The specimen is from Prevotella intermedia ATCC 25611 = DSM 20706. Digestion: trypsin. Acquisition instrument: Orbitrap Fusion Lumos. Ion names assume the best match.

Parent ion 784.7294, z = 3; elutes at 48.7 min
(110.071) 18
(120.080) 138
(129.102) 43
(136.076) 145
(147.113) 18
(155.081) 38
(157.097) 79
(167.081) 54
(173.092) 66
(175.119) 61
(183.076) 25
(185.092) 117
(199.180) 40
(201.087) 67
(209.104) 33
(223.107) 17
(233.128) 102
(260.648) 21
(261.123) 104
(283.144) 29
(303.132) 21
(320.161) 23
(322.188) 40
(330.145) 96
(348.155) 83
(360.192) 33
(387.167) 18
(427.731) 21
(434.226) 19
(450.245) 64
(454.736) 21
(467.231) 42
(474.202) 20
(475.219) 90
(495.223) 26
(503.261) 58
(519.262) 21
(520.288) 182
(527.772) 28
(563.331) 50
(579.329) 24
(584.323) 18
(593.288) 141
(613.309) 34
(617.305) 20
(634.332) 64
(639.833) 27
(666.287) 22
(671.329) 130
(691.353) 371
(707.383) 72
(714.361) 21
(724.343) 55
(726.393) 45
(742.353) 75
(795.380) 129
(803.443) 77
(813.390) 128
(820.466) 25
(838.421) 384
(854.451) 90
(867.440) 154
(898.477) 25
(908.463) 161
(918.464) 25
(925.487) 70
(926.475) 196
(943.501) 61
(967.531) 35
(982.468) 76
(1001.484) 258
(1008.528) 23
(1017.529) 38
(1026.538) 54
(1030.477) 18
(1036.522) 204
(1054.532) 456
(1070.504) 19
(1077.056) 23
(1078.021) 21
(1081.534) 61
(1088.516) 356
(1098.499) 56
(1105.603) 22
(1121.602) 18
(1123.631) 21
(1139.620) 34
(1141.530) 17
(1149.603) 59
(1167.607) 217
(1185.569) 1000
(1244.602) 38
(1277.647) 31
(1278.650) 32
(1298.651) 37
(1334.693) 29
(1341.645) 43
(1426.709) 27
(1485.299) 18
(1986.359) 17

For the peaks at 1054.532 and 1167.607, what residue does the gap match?
It works out to 113.075, which fits leucine or isoleucine (L/I) (residue mass 113.084).

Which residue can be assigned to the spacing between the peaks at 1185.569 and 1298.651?
The observed gap, 113.082, agrees with the residue mass of leucine or isoleucine (L/I), 113.084.

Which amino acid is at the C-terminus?
Arginine (R)

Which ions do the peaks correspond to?
175.119 y1, 322.188 y2, 520.288 y4, 260.648 y4^2, 634.332 y5, 691.353 y6, 838.421 y7, 1001.484 y8, 1088.516 y9, 1185.569 y10, 593.288 y10^2, 1298.651 y11, 1426.709 y12, 201.087 b2, 348.155 b3, 742.353 b7, 813.390 b8, 926.475 b9, 1054.532 b10, 527.772 b10^2, 1167.607 b11, 503.261 y4-NH3, 617.305 y5-NH3, 1070.504 y9-H2O, 183.076 b2-H2O, 330.145 b3-H2O, 387.167 b4-H2O, 474.202 b5-H2O, 724.343 b7-H2O, 795.380 b8-H2O, 908.463 b9-H2O, 454.736 b9-H2O^2, 1036.522 b10-H2O, 519.262 b10-NH3^2, 1149.603 b11-H2O, 173.092 a2, 320.161 a3, 714.361 a7, 898.477 a9, 1026.538 a10, 1139.620 a11, 157.097 internal PS-CO, 167.081 internal PS-H2O, 185.092 internal PS, 209.104 internal HA, 450.245 internal HALQ, 495.223 internal PSYF, 666.287 internal PSYFGN, 110.071 Imm-H, 120.080 Imm-F, 136.076 Imm-Y

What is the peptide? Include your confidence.
1. EAFGSIHALQIPSYFGNPTFR: very strong, 99%
Probable second peptide in the scan: ILPYVDPM[Oxidation]TFSLR (2+), giving 867.440 y7, 982.468 y8, 1081.534 y9, 1244.602 y10, 1341.645 y11